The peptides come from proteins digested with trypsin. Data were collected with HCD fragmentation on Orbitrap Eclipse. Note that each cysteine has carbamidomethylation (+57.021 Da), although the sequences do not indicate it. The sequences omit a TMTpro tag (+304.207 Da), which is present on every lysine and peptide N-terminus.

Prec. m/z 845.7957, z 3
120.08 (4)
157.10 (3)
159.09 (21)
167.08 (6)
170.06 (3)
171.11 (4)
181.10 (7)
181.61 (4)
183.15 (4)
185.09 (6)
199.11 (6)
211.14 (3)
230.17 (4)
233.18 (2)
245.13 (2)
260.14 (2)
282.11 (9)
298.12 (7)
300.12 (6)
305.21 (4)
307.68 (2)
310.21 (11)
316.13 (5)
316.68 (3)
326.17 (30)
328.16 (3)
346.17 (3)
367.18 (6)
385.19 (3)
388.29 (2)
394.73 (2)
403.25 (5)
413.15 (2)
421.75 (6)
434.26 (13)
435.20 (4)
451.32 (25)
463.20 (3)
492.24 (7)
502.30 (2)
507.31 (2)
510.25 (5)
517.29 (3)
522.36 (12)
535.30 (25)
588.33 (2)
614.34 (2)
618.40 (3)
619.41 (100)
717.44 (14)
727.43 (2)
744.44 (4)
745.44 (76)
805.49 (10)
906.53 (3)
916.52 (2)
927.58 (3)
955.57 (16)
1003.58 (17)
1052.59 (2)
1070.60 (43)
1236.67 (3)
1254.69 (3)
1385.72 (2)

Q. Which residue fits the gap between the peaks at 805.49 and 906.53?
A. Measured gap 101.04 versus residue mass 101.05: a match to threonine (T).

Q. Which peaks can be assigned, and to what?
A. 120.08 = immonium F, 157.10 = internal PS-CO, 159.09 = immonium W, 167.08 = internal PS-H2O, 171.11 = internal TP-CO, 181.10 = internal TP-H2O, 183.15 = internal PL-CO, 185.09 = internal PS, 199.11 = internal TP, 211.14 = internal PL, 245.13 = internal FP, 282.11 = internal DPS-H2O, 298.12 = internal PSM-H2O, 300.12 = internal DPS, 305.21 = tag ion, 310.21 = y3++, 316.13 = internal PSM, 326.17 = internal PID, 328.16 = internal FPT-H2O, 346.17 = internal FPT, 367.18 = internal PTW-H2O, 385.19 = internal PTW, 394.73 = y4-NH3++, 403.25 = y4++, 434.26 = b1+, 451.32 = y1+, 463.20 = internal PSMF, 502.30 = y6++, 507.31 = a2+, 510.25 = internal PIDPS, 517.29 = b2-H2O+, 522.36 = y2+, 535.30 = b2+, 614.34 = b3-H2O+, 619.41 = y3+, 717.44 = a4+, 727.43 = b4-H2O+, 745.44 = b4+, 805.49 = y4+, 906.53 = y5+, 927.58 = a6+, 955.57 = b6+, 1003.58 = y6+, 1052.59 = b7-H2O+, 1070.60 = b7+, 1236.67 = b9-H2O+, 1254.69 = b9+, 1385.72 = b10+

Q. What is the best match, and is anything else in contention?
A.
#1 ETPLPIDPSMFPTWPAK 0.99